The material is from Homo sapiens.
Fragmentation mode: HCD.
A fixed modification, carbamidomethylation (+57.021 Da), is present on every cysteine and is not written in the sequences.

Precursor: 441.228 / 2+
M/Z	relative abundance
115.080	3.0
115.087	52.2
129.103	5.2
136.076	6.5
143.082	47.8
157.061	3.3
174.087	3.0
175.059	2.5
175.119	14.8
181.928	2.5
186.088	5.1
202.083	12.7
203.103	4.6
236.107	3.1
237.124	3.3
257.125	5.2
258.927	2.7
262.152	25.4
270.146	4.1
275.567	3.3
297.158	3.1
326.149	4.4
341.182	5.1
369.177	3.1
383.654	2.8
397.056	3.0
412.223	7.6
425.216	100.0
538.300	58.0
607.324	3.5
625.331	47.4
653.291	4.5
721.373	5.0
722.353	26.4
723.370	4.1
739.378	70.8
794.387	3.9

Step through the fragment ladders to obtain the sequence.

The neutral mass of the precursor (m/z 441.228, 2+) is 880.441 Da.

Start at 19.018 (water plus a proton) and follow the y series from the C-terminus:
y1 175.119: +156.101 = R
y2 262.152: +87.033 = S
y3 425.216: +163.064 = Y
y4 538.300: +113.084 = L/I
y5 625.331: +87.031 = S
y6 739.378: +114.047 = N
Delta (MH+ - last y): 142.07 = tentatively A + A

b fragments, read from the N-terminus, starting with one proton (1.007):
b2 143.082: +142.075 = tentatively A + A
b3 257.125: +114.043 = N

Reading, N- to C-terminus: (142.075 Da)NSLYSR (unresolved stretches are given as masses). Any L could be I.

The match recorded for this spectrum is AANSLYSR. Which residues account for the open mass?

142.075: AA, 142.074 by calculation
Peptide mass: 880.440 Da (calculated).

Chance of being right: 0.99
Annotation: 115.087 a2 | 136.076 imm(Y) | 143.082 b2 | 174.087 internal-NS-CO | 175.119 y1 | 186.088 internal-AN | 202.083 internal-NS | 257.125 b3 | 262.152 y2 | 326.149 b4-H2O | 425.216 y3 | 538.300 y4 | 607.324 y5-H2O | 625.331 y5 | 722.353 y6-NH3 | 739.378 y6